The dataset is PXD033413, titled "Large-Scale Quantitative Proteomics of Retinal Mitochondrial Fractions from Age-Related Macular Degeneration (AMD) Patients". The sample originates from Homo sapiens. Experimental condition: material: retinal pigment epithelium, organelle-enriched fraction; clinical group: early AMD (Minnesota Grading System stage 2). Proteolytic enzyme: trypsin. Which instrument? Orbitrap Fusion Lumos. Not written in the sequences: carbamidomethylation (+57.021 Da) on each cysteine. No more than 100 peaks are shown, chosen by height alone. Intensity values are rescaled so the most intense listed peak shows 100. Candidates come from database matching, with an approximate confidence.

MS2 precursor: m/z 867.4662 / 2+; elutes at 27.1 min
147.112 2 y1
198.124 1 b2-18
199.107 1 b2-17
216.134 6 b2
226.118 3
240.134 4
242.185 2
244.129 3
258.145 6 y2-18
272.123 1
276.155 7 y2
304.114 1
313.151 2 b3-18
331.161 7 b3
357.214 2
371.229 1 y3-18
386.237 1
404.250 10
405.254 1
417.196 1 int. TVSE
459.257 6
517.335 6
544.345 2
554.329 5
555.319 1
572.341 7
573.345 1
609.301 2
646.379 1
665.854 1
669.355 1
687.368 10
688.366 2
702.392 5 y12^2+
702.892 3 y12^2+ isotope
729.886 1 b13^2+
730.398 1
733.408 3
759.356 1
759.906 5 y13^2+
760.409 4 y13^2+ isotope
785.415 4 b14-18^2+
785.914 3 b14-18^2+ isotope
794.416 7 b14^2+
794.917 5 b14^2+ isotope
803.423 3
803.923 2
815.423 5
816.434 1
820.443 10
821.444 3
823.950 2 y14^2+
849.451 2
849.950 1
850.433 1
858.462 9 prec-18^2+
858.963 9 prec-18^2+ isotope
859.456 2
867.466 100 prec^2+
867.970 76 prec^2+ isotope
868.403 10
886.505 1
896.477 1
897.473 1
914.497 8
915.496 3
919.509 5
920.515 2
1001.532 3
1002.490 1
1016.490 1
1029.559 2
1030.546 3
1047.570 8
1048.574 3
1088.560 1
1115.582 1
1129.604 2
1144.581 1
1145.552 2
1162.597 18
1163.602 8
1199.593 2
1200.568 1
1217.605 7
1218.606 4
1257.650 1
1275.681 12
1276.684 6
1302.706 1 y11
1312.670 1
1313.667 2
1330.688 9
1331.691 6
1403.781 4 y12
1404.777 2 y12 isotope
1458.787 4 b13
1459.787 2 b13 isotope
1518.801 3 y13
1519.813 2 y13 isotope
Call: SKDTVSEDTIRLIEK, strong, 90%
Modified residues: none
Theoretical neutral mass: 1732.9207 Da
Mass error: -1.6 ppm
Share of listed intensity explained: 54%
Backbone bonds with an ion: 6 of 14
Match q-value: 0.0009
Protein: Ribosome-recycling factor, mitochondrial (MRRF, Q96E11)
Residues: 222-236
Species: Homo sapiens